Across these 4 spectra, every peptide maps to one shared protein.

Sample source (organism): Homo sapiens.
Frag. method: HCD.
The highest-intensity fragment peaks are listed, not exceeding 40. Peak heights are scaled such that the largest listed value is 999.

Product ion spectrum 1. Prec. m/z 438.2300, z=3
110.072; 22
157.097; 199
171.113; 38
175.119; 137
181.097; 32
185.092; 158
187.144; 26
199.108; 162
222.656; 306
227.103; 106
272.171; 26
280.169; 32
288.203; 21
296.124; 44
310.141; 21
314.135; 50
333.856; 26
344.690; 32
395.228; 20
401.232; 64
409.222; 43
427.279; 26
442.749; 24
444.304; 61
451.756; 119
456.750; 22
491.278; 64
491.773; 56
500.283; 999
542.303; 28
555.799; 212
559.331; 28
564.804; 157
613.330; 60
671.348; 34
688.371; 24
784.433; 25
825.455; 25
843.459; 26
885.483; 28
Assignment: SPEPTLEDIRR [0.90]
Fragment assignments:
157.097: a2
171.113: internal-PT-CO
175.119: y1
181.097: internal-PT-H2O
185.092: b2
199.108: internal-PT
222.656: y3++
227.103: internal-PE
280.169: y4++
296.124: b3-H2O
314.135: b3
333.856: y8+++
344.690: y5++
401.232: y6++
409.222: y10+++
427.279: y3-NH3
442.749: y7-H2O++
444.304: y3
451.756: y7++
491.278: y8-H2O++
491.773: y8-NH3++
500.283: y8++
542.303: y4-NH3
555.799: y9-H2O++
559.331: y4
564.804: y9++
613.330: y10++
671.348: y5-NH3
688.371: y5
784.433: y6-NH3
885.483: y7-NH3

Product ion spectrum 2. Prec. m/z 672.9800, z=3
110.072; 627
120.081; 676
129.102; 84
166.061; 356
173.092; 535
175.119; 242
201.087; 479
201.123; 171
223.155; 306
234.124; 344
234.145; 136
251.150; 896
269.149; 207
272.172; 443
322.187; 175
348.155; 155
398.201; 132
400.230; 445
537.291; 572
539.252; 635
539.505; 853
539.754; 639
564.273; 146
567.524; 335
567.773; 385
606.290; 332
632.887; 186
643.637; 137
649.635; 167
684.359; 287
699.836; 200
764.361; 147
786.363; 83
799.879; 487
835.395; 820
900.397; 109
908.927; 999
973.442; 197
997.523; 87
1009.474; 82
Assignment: AEFAAERDWEQFHQPR [0.99]
Fragment assignments:
110.072: imm H
120.081: imm F
173.092: a2
175.119: y1
201.087: b2
269.149: y4++
272.172: y2
348.155: b3
398.201: y6-NH3++
400.230: y3
537.291: y4
564.273: y8++
606.290: y14+++
684.359: y5
699.836: y10++
764.361: y11++
799.879: y12++
835.395: y13++
908.927: y14++
973.442: y15++

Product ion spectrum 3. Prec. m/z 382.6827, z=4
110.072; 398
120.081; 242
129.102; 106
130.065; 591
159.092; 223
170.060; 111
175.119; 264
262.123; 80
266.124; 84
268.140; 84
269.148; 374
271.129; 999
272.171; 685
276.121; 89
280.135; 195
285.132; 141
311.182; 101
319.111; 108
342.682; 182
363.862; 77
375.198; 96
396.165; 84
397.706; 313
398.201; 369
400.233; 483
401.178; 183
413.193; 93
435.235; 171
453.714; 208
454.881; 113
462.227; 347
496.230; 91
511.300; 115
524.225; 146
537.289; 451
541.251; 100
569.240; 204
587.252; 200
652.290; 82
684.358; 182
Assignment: ERDWEQFHQPR [0.99]
Fragment assignments:
110.072: imm H
120.081: imm F
159.092: imm W
175.119: y1
266.124: internal-HQ
268.140: b2-H2O
269.148: y4++
272.171: y2
342.682: y5++
398.201: y6-NH3++
400.233: y3
401.178: b3
413.193: internal-QFH
462.227: y7-H2O++
537.289: y4
541.251: internal-QFHQ
587.252: b4
684.358: y5

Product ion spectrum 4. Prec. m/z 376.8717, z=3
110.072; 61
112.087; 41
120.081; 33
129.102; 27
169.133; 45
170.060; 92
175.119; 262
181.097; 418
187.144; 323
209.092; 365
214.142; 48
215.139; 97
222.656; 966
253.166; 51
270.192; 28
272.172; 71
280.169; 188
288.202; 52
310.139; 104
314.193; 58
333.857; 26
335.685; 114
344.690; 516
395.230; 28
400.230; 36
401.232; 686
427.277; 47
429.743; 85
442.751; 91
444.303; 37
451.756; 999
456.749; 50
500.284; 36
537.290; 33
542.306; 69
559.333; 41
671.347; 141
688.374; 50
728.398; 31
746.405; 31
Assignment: EPTLEDIRR [0.99]
Fragment assignments:
112.087: imm R-NH3
175.119: y1
187.144: internal-TL-CO
209.092: b2-H2O
214.142: y3-NH3++
215.139: internal-TL
222.656: y3++
270.192: internal-IR
280.169: y4++
310.139: b3-H2O
314.193: y2-NH3
333.857: y8+++
335.685: y5-H2O++
344.690: y5++
401.232: y6++
427.277: y3-NH3
442.751: y7-H2O++
444.303: y3
451.756: y7++
500.284: y8++
542.306: y4-NH3
559.333: y4
671.347: y5-NH3
688.374: y5

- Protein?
  dCTP pyrophosphatase 1 (DCTPP1, Q9H773).

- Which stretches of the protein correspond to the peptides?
  SPEPTLEDIRR (26-36), EPTLEDIRR (28-36), AEFAAERDWEQFHQPR (39-54), ERDWEQFHQPR (44-54).

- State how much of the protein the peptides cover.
  16% of the sequence (27 out of 170 residues).